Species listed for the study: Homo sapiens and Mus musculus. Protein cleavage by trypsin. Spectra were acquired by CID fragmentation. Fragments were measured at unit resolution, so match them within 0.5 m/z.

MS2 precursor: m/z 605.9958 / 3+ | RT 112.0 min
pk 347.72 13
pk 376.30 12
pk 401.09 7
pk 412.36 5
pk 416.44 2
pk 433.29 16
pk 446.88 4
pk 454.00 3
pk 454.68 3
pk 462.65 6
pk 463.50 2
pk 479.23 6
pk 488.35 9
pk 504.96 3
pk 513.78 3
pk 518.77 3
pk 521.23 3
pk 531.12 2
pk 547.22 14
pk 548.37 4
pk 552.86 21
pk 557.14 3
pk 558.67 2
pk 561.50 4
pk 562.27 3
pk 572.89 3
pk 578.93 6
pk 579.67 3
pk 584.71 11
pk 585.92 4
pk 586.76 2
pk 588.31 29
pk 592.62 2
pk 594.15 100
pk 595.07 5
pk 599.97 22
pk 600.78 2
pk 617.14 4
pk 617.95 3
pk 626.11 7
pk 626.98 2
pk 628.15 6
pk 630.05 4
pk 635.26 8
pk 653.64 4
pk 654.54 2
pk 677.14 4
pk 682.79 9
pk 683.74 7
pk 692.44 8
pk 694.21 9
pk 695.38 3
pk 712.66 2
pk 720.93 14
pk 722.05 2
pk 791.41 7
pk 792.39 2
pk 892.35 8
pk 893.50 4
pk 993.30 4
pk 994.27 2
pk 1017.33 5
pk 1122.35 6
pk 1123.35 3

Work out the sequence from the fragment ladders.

In neutral form, the 3+ precursor at m/z 605.9958 has a mass of 1814.966 Da.

y series, C-terminal end first, starting from the mass of water plus a proton (19.018):
y1 376.30: +357.28 = K(+229.16)
y2 433.29: +56.99 = G
y3 547.22: +113.93 = N
y4 694.21: +146.99 = a gap consistent with F, or M(+15.99)
Difference between MH+ and the last y ion: 1121.76 = a gap that this step does not resolve

The b series is read from the N-terminus and starts from a proton (1.007):
b 628.15: +627.14 = a gap that this step does not resolve
b 791.41: +163.26 = Y
b 892.35: +100.94 = T
b 993.30: +100.95 = T
b 1122.35: +129.05 = E

From these steps alone: <627.14>YTTE<146.99>NGK[TMT6plex].

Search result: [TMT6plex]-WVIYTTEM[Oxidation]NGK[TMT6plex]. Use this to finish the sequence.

627.14 Da is [TMT6plex]-WVI, whose residues add up to 627.395.
146.99 Da is M[Oxidation], whose residues add up to 147.035.
Whole peptide: calculated 1814.964 Da, measured 1814.966.

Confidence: firm
Fragment ions:
599.97,precursor-H2O+++
552.86,b7-H2O++
433.29,y2
547.22,y3
720.93,b10++
347.72,y4++
376.30,y1
488.35,b6-H2O++
694.21,y4
635.26,b8++
892.35,b5
791.41,b4
462.65,y6++
628.15,b3
1122.35,b7
993.30,b6
893.50,b5 isotope
548.37,y3 isotope
695.38,y4 isotope
1123.35,b7 isotope
792.39,b4 isotope
994.27,b6 isotope